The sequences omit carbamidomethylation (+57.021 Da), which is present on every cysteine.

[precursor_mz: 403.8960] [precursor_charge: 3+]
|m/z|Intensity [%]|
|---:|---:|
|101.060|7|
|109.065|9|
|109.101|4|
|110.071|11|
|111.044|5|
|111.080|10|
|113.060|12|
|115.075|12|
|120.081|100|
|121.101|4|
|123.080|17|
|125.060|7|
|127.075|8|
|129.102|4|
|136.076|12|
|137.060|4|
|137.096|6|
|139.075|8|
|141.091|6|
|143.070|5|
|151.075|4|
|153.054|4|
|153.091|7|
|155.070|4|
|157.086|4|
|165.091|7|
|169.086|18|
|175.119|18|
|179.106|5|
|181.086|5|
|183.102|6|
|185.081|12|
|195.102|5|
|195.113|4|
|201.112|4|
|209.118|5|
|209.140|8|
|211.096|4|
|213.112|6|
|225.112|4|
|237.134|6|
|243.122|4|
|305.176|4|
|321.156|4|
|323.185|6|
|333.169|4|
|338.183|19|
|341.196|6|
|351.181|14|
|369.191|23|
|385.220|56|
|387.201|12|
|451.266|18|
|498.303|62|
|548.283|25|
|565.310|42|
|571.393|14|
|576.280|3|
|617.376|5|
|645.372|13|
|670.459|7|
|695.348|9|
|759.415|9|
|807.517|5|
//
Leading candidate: RLDLFNLYR - firm, 99%
Modifications: none; Calculated monoisotopic mass: 1208.6666 Da; Mass error: -0.3 ppm; Explained intensity: 52%; Bonds covered: 6 of 8; Precursor neutral mass: 1208.666 Da
Assignments: 120.081 (F immonium) | 136.076 (Y immonium) | 175.119 (y1) | 321.156 (y2-NH3) | 338.183 (y2) | 385.220 (b3) | 451.266 (y3) | 498.303 (b4) | 548.283 (y4-NH3) | 565.310 (y4) | 617.376 (a5) | 645.372 (b5) | 695.348 (y5-NH3) | 759.415 (b6)

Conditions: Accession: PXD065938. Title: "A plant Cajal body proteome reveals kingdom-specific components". The sample derives from Nicotiana benthamiana. Sample conditions: material: leaf nuclear fractions and isolated Cajal bodies; extract: fluorescence-activated sorted nuclei and particles, crosslink reversed; method: label-free, Orbitrap Exploris 480, top20 HCD; pooled peak list. Proteins were proteolysed with trypsin. Where isotope peaks gave a fragment's charge, it was converted to its singly charged m/z.